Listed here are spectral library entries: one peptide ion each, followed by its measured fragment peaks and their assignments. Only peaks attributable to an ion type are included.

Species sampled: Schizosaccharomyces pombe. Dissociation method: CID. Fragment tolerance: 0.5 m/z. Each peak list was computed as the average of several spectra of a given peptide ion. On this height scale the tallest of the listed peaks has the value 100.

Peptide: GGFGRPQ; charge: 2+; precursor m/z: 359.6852
120.10,14 imm F
147.10,1 y1
244.20,15 y2 or b3-H2O
262.10,12 b3
302.70,100 y5^2
319.10,3 b4
331.20,3 y6^2
350.80,26 precursor-H2O^2
400.20,6 y3
457.30,75 y4
475.30,21 b5
572.30,2 b6
604.30,9 y5
Confidence: 0.99

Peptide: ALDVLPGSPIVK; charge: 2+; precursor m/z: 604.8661
300.20,3 b3
371.30,3 a4
399.20,12 b4
456.40,2 y4
484.30,7 a5
494.20,4 b5-H2O
512.30,42 b5
513.30,2 b5 isotope
569.40,2 y11^2
583.30,3 y6-NH3
697.40,100 y7
698.50,8 y7 isotope
753.40,2 b8
810.60,15 y8
811.60,2 y8 isotope
909.60,2 y9
1024.60,3 y10
1062.50,2 b11
Confidence: 0.99